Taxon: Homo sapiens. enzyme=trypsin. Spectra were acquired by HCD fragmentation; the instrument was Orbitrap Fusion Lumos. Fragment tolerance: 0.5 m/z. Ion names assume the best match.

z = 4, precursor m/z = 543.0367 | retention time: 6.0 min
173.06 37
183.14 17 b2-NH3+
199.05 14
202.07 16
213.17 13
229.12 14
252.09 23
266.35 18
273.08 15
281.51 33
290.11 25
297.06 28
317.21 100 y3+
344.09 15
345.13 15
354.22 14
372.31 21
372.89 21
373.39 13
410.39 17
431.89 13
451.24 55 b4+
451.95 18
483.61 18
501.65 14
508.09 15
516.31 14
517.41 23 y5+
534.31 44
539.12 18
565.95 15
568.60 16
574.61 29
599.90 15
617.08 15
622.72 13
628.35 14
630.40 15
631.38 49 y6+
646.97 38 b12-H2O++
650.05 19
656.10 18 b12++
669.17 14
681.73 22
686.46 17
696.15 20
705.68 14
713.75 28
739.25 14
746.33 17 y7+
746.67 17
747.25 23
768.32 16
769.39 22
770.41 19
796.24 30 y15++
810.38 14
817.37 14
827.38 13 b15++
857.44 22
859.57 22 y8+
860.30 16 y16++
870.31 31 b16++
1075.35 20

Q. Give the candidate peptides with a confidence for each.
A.
1. KANHKGSENKTDLDNSIGIK	0.99

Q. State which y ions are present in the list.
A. y3, y5, y6, y7, y8, y15 and y16.